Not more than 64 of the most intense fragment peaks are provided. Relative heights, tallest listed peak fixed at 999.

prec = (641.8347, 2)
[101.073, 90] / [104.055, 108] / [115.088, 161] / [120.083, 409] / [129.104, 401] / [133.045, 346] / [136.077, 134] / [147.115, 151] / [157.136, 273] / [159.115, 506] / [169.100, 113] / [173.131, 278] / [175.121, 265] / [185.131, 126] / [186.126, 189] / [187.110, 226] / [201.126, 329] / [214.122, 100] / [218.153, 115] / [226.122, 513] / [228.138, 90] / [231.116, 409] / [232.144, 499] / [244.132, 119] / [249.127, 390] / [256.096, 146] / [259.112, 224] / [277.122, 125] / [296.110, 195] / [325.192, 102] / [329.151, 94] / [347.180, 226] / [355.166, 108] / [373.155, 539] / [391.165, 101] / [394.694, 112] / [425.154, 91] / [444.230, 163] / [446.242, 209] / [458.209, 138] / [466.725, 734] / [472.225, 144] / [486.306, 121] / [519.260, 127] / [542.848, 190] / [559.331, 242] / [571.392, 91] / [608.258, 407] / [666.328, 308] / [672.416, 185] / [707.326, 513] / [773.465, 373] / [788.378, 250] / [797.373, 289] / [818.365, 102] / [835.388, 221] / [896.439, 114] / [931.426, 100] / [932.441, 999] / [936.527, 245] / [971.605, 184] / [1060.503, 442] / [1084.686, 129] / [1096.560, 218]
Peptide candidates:
1. SVC(+57.02)YTLLVN(+0.98)GR (98%)
PTMs: carbamidomethylation on C3 and deamidation on N9; Elemental formula: C55H91N15O18S; Precursor error: +12.6 ppm; Matched intensity: 23%; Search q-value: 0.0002; Source protein: DUF4809 family protein (MX635_02260, A0AAW8R6A3); Position in protein: 25-35; Organism: Carnobacterium divergens
Peak identities: a2 at 159.115; y2 at 232.144; y7 at 773.465; C(cam) immonium at 133.045; y1 at 175.121; y8 at 936.527; y5 at 559.331; b2 at 187.110; y9 at 1096.560; y4 at 446.242; y6 at 672.416; Y immonium at 136.077; b2-18 at 169.100; int C(+57.02)YT at 425.154

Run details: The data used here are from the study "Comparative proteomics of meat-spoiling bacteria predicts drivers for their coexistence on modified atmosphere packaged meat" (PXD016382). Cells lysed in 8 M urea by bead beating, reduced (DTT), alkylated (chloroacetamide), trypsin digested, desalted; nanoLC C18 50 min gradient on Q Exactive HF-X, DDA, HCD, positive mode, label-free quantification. Sample conditions: material: bacterial cells; medium: meat simulation medium; time: exponential growth phase. enzyme=trypsin. Tandem mass spectra were obtained on Q Exactive HF-X by means of HCD fragmentation.